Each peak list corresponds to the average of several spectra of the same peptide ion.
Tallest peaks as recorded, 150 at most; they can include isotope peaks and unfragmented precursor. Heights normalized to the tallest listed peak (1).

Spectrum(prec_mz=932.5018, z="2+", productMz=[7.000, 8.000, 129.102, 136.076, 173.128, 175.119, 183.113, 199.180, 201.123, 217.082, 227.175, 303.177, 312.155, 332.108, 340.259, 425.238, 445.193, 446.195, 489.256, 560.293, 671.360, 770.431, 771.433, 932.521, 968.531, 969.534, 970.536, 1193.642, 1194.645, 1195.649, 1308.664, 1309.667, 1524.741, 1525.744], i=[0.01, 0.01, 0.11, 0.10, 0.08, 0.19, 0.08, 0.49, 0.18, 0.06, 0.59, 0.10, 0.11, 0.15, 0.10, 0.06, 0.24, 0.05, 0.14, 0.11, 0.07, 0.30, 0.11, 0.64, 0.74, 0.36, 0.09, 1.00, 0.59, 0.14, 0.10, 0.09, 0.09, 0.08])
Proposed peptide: LILSEDPQPTPLAWQR (0.99)
Modifications: none | Chemical formula: C85H134N22O25 | Monoisotopic mass: 1862.9890 Da | Explained intensity: 86% | Source protein: Uncharacterized protein YhfK (yhfK, P45537) | Position in protein: 534-549 | Organism: Escherichia coli | Order taken from the database: S4-E5, P7-Q8, P9-T10, P11-L12
Ions assigned:
* 1193.642 = y10+
* 968.531 = y8+
* 227.175 = b2+
* 1194.645 = y10+ isotope
* 199.180 = a2+
* 969.534 = y8+ isotope
* 770.431 = y6+
* 445.193 = internal LSED
* 175.119 = y1+
* 201.123 = internal LS
* 332.108 = internal SED
* 1195.649 = y10+ 2nd isotope
* 489.256 = y3+
* 560.293 = y4+
* 771.433 = y6+ isotope
* 303.177 = y2+
* 1308.664 = y11+
* 340.259 = b3+
* 1524.741 = y13+
* 1309.667 = y11+ isotope
* 970.536 = y8+ 2nd isotope
* 1525.744 = y13+ isotope
* 173.128 = internal LS-CO
* 183.113 = internal LS-H2O
* 671.360 = b6+
* 217.082 = internal SE
* 446.195 = internal LSED isotope

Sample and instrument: Taxonomy: Escherichia coli. Ion dissociation was performed by HCD.